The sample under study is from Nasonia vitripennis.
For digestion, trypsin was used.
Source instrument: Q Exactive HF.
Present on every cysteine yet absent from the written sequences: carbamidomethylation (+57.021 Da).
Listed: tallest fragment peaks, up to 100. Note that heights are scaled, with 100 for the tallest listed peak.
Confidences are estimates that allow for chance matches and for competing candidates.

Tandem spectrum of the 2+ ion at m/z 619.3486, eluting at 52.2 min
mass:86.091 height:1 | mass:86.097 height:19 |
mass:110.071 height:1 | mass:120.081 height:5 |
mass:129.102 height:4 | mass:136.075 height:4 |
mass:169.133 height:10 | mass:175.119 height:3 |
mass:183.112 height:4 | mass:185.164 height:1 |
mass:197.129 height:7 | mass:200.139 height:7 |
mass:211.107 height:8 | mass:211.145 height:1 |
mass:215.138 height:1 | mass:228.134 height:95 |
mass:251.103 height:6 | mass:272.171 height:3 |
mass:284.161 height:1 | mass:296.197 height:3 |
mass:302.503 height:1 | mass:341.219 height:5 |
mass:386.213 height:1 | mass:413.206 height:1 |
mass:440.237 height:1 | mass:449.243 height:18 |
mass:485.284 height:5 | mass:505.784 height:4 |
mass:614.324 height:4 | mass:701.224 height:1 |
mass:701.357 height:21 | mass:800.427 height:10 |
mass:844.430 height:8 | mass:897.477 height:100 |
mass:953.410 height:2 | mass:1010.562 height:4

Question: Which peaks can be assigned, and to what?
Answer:
m/z 175.119: y1
m/z 272.171: y2
m/z 386.213: y3
m/z 485.284: y4
m/z 614.324: y5
m/z 701.357: y6
m/z 800.427: y7
m/z 897.477: y8
m/z 449.243: y8^2+
m/z 1010.562: y9
m/z 505.784: y9^2+
m/z 228.134: b2
m/z 341.219: b3
m/z 440.237: y8-18^2+
m/z 211.107: b2-17
m/z 200.139: a2
m/z 169.133: internal PV-28
m/z 197.129: internal PV
m/z 211.145: internal IP
m/z 284.161: internal PVS
m/z 413.206: internal PVSE
m/z 86.097: imm(L/I)

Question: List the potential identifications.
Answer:
1. LNIPVSEVNPR 0.99

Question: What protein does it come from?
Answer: Sodium/potassium-transporting ATPase subunit alpha (A0A7M7IQN1), residues 669 to 679; it is shared, with other genes numbering 11.

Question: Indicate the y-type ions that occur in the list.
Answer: y1, y2, y3, y4, y5, y6, y7, y8 and y9.